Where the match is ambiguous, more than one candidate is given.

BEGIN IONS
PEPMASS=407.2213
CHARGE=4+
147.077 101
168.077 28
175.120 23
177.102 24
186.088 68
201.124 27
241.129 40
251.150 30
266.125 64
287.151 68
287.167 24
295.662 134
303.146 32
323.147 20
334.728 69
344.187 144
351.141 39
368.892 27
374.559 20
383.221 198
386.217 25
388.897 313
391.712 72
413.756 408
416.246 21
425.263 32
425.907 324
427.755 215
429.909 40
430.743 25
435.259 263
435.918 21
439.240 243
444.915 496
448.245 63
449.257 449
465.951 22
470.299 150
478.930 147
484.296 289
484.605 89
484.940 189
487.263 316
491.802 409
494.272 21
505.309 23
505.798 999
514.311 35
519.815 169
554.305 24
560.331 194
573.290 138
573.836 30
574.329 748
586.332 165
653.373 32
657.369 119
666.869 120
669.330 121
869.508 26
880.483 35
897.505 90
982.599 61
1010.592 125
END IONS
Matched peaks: 147.077: y1 | 186.088: int QG | 251.150: int IH | 266.125: int HQ | 287.151: b4-NH3++ | 295.662: b4++ | 323.147: int HQG | 344.187: b5++ | 383.221: b9+++ | 425.907: b10+++ | 444.915: b11+++ | 449.257: b7++ | 505.798: b8++ | 573.290: b4-NH3 | 574.329: b9++ | 666.869: b11++ | 869.508: a7 | 880.483: b7-NH3 | 897.505: b7 | 982.599: a8 | 1010.592: b8
Leading candidate: RRYNPPIIHQGFQ, 99%
Mods: none | Share of listed intensity explained: 49% | Source protein: C-C motif chemokine 6 (Ccl6, P27784) | Residues: 32-44 | Taxon: Mus musculus | Order not fixed by the main ion series: R1-N4, P6-I7

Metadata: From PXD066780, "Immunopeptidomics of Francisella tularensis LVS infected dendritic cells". Digestion protocol: none (no protease). MS instrument: Q Exactive.